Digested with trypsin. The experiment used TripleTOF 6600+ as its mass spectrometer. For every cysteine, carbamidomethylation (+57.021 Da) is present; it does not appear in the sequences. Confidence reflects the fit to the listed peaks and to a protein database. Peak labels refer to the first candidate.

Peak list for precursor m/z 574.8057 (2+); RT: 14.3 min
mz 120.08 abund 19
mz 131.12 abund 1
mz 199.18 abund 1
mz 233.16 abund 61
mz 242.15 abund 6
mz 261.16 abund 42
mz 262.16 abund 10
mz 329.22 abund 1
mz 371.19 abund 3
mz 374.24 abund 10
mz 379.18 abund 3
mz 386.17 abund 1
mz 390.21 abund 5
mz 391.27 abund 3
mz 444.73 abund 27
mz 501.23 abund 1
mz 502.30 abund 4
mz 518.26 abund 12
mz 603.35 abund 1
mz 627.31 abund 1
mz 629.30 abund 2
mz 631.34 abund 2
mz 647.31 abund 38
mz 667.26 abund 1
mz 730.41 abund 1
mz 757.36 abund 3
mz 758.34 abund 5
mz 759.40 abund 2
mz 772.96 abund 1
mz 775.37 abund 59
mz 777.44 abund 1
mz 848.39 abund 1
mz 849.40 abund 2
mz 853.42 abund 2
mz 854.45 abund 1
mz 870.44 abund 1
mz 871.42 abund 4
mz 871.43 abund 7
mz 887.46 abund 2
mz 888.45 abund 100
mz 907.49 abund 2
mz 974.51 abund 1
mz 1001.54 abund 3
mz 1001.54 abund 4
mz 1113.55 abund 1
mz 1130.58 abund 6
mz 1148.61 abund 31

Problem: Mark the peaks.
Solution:
y3 +QSR: 390.21
y4 +Q: 518.26
y5 +E: 647.31
y6 +Q: 775.37
y7 +L: 888.45
y7^2: 444.73
y8 +I: 1001.54
b2 +FI: 261.16
b3 +L: 374.24
b4 +Q: 502.30
b5 +E: 631.34
b6 +Q: 759.40
b7 +Q: 887.46
y4-17: 501.23
y5-18: 629.30
y6-18: 757.36
y6-17: 758.34
y6-18^2: 379.18
y7-17: 871.43
b7-17: 870.44
a2: 233.16
a5: 603.35
prec: 1148.61
LQ internal: 242.15
LQE internal: 371.19
QEQ internal: 386.17
immonium F: 120.08

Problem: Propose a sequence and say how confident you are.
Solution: FILQEQQSR
Chance of being right: 0.99
Runners-up: n/a

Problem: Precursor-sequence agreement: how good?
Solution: With a calculated m/z of 574.8066, the error comes to -1.5 ppm.

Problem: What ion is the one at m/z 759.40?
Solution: At m/z 759.40: b6, corresponding to the first 6 residues (FILQEQ), charge 1+.

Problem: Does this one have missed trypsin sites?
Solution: There are none.

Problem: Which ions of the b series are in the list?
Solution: b2, b3, b4, b5, b6 and b7.